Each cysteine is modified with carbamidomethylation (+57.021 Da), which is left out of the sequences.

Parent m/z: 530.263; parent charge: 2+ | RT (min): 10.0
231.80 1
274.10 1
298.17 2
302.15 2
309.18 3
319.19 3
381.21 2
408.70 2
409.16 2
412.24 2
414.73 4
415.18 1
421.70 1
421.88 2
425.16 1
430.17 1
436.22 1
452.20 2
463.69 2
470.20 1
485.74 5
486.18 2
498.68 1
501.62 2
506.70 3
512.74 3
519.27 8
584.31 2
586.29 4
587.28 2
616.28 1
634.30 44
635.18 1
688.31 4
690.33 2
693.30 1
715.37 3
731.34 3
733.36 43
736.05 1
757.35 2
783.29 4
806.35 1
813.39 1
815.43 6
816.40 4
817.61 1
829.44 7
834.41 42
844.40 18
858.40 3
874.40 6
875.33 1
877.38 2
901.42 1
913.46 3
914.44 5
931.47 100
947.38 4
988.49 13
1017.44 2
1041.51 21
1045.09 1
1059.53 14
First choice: AGPTVDAETAK
Confidence: very strong
Next best: none found
Modifications: none; Elemental formula: C44H74N12O18; Cleavages seen: 7 of 10; From protein: Uncharacterized protein (PDIGIT_LOCUS13086, A0A9W4XYL3); Protein positions: 100-110; Species: Periconia digitata; Precursor neutral mass: 1058.511 Da
What each peak is:
| m/z | ion |
|---|---|
| 931.47 | y9 |
| 634.30 | y6 |
| 733.36 | y7 |
| 834.41 | y8 |
| 988.49 | y10 |
| 519.27 | y5 |
| 914.44 | y9-NH3 |
| 485.74 | y10-H2O 2+ |
| 816.40 | y8-H2O |
| 913.46 | y9-H2O |
| 319.19 | y3 |
| 408.70 | y8-H2O 2+ |
| 616.28 | y6-H2O |
| 415.18 | VDAE internal |

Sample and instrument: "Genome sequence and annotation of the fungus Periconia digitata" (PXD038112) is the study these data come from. Sampled organism(s): Periconia digitata. The sample: strain: Y3 (CNCM I-4278); material: mycelium. enzyme=trypsin. Instrument of acquisition: timsTOF Pro.